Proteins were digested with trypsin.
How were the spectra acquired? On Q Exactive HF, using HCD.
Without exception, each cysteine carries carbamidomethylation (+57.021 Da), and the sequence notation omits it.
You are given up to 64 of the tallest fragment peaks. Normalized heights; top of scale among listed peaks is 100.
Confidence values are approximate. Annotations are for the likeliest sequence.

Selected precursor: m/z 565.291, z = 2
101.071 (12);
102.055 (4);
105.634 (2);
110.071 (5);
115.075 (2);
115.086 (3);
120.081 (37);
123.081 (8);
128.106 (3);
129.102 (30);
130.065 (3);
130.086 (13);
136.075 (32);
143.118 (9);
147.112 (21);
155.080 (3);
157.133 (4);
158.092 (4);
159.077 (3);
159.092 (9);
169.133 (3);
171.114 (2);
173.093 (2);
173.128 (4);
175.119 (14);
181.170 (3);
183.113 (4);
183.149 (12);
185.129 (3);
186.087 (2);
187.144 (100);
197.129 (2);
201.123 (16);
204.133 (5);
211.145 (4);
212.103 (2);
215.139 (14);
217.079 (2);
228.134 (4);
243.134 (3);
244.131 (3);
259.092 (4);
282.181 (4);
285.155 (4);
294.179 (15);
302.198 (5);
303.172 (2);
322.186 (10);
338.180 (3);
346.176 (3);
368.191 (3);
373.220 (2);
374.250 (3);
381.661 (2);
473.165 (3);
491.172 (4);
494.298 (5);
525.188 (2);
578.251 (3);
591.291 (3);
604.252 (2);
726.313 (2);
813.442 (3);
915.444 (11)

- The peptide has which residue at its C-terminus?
  Lysine (K).

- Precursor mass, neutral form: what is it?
  The calculation (m/z − 1.00728) × 2 returns 1128.567 Da.

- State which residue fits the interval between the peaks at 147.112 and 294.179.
  The distance between the peaks is 147.067, which fits the residue mass of phenylalanine (F), 147.068.

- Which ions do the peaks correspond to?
  - 147.11: y1 +K
- 294.18: y2 +F
- 494.30: y4 +SL
- 915.44: y7 +EEY
- 215.14: b2 +TI
- 129.10: y1-H2O
- 130.09: y1-NH3
- 197.13: b2-H2O
- 187.14: a2
- 173.13: internal SL-CO
- 183.11: internal SL-H2O
- 201.12: internal SL
- 243.13: internal IE
- 259.09: internal EE
- 102.06: imm. E
- 120.08: imm. F
- 136.08: imm. Y

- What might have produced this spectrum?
  TIEEYSLFK
Assignment confidence: 90%

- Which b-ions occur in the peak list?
  b2.